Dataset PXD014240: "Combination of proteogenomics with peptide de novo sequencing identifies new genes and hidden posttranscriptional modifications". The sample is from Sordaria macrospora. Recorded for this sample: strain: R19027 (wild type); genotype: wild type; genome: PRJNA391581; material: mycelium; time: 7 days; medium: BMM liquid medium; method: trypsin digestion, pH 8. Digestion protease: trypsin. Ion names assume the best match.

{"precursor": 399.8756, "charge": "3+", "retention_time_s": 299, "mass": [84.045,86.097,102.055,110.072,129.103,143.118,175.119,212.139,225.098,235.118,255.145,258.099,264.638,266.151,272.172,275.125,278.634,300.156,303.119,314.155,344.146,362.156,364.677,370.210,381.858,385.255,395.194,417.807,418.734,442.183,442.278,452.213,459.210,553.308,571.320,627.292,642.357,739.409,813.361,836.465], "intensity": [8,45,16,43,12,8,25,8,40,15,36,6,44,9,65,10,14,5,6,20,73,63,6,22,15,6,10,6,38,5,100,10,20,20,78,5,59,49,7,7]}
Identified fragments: [(84.045, "imm E-H2O"), (86.097, "imm L/I"), (102.055, "imm E"), (110.072, "imm H"), (175.119, "y1+"), (225.098, "b2+"), (235.118, "internal-HP"), (255.145, "y2-NH3+"), (266.151, "internal-PPA"), (272.172, "y2+"), (275.125, "internal-HH"), (278.634, "b5++"), (300.156, "internal-EGI"), (314.155, "b6++"), (344.146, "b3-H2O+"), (362.156, "b3+"), (370.210, "y7++"), (385.255, "y3+"), (395.194, "internal-PPAE"), (418.734, "y8++"), (442.278, "y4+"), (452.213, "internal-PPAEG"), (459.210, "b4+"), (553.308, "y5-H2O+"), (571.320, "y5+"), (642.357, "y6+"), (739.409, "y7+"), (813.361, "b8+"), (836.465, "y8+")]
Interpretation: SHHPPAEGIPR
Conf.: 0.99
Other contenders: none in contention
Mods: none
Calculated monoisotopic mass: 1196.6051 Da
Intensity explained: 88%